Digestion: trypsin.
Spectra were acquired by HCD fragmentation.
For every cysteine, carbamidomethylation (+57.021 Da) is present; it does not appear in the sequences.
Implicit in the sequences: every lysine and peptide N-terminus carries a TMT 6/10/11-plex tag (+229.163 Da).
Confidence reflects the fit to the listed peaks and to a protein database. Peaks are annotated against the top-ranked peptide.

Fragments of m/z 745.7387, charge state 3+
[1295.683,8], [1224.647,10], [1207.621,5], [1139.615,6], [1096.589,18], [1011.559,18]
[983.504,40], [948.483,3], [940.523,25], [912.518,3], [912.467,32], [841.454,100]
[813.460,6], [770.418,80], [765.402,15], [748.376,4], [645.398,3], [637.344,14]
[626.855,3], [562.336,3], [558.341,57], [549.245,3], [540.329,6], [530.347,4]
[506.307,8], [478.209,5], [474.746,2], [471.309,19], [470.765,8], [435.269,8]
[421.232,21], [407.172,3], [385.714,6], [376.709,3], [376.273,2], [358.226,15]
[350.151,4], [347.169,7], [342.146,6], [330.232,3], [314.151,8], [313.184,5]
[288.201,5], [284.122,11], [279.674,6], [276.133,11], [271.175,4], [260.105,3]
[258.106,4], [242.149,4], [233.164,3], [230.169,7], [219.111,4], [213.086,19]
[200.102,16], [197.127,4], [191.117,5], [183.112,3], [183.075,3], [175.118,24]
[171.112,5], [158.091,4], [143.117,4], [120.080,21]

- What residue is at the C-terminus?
  The residue is arginine (R).

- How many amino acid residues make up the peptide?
  Number of residues: 18.

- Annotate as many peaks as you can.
  175.118  y1 +R
288.201  y2 +L
435.269  y3 +F
506.307  y4 +A
637.344  y5 +M
765.402  y6 +Q
912.467  y7 +F
983.504  y8 +A
1096.589  y9 +L
1224.647  y10 +Q
1295.683  y11 +A
358.226  b1 +Q
471.309  b2 +L
558.341  b3 +S
770.418  b5 +PD
841.454  b6 +A
940.523  b7 +V
1011.559  b8 +A
1139.615  b9 +Q
158.091  y1-NH3
271.175  y2-NH3
748.376  y6-NH3
1207.621  y10-NH3
540.329  b3-H2O
330.232  a1
530.347  a3
813.460  a6
143.117  internal AV-CO
171.112  internal AV
191.117  internal AF-CO
200.102  internal AQ
213.086  internal PD
219.111  internal AF
242.149  internal QL
260.105  internal QM
276.133  internal FQ
284.122  internal PDA
313.184  internal AQL
347.169  internal AFQ
350.151  internal MAF
407.172  internal FQM
478.209  internal AFQM
120.080  Imm-F
230.169  whole tag

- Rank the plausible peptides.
  QLSPDAVAQLAFQMAFLR
Probability: 0.99
Other possibilities: none in contention

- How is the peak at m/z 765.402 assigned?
  m/z: 765.402 | Ion: y6 | Description: the last 6 residues (QMAFLR), charge 1+